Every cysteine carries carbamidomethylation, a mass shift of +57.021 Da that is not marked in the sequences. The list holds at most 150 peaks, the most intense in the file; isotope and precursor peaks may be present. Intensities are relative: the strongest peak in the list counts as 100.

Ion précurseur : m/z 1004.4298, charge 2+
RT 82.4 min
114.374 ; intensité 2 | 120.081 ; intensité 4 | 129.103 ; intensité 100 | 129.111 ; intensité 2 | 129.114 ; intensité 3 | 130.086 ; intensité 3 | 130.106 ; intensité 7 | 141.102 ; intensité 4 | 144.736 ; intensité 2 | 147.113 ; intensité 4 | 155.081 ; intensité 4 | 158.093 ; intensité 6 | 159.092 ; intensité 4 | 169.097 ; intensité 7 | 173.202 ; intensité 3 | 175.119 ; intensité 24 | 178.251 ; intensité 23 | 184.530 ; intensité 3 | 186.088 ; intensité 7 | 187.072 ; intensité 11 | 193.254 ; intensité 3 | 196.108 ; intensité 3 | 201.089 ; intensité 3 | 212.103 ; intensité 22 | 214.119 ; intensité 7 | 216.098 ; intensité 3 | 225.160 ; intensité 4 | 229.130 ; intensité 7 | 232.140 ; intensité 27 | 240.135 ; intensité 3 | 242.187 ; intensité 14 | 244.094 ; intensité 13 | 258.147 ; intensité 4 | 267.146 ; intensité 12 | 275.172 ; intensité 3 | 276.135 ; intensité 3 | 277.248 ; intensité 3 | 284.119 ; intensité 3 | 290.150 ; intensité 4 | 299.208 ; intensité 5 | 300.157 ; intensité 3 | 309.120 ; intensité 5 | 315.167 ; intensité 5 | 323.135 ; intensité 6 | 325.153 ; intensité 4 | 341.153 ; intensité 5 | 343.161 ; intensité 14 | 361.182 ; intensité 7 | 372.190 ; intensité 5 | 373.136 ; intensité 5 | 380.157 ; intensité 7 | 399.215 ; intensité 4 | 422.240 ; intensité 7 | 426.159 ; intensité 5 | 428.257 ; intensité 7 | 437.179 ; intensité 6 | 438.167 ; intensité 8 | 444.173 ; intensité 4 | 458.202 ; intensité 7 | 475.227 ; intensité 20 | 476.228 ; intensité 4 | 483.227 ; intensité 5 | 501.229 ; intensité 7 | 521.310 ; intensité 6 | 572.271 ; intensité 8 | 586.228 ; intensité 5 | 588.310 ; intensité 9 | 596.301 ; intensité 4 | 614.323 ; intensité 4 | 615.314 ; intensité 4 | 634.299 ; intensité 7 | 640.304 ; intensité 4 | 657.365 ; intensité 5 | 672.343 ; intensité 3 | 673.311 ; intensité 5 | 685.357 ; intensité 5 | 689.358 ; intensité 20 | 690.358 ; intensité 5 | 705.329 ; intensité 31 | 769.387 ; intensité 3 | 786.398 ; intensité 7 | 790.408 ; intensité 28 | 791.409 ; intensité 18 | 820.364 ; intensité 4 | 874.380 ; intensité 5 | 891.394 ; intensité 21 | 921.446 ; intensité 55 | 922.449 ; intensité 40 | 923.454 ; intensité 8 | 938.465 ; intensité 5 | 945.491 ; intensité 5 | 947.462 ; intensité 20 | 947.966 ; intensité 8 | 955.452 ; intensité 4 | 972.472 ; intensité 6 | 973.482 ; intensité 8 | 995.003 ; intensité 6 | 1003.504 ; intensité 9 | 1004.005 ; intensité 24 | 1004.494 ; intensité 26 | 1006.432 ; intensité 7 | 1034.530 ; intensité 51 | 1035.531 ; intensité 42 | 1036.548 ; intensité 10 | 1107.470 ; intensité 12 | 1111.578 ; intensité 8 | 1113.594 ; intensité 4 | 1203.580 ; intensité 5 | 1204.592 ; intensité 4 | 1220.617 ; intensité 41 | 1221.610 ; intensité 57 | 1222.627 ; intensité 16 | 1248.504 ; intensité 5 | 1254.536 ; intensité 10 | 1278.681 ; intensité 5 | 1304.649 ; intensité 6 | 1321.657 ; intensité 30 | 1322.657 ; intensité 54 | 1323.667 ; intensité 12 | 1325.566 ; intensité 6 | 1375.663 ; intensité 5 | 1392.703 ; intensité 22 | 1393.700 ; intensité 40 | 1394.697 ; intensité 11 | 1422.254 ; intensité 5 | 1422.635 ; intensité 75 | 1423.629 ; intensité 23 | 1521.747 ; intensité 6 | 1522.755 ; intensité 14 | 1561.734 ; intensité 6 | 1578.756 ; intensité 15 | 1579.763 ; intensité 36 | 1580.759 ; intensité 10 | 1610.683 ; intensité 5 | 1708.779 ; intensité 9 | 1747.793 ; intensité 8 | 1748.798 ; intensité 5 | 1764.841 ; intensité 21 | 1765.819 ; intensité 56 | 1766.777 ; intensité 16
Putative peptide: ENPGGMPAFTDADAGWTDR (99%)
Modifications: none | Theoretical neutral mass: 2006.8429 Da | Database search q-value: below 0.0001 | Observed mass: 2006.845 Da
Fragment matches: 175.119 is y1, 290.150 is y2, 634.299 is y5, 705.329 is y6, 820.364 is y7, 891.394 is y8, 1006.432 is y9, 1107.470 is y10, 1254.536 is y11, 1325.566 is y12, 1422.635 is y13, 1610.683 is y15, 244.094 is b2, 586.228 is b6, 158.093 is y1-NH3, 874.380 is y8-NH3, 323.135 is b3-H2O, 380.157 is b4-H2O, 437.179 is b5-H2O, 438.167 is b5-NH3, 216.098 is a2, 120.081 is immonium F, 129.114 is immonium R, 159.092 is immonium W, 1423.629 is y13 isotope

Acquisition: Sample origin: Moorella thermoacetica ATCC 39073. Experimental condition: strain: ATCC 39073. Digested with trypsin. Spectra were recorded on Orbitrap Fusion Lumos using HCD fragmentation.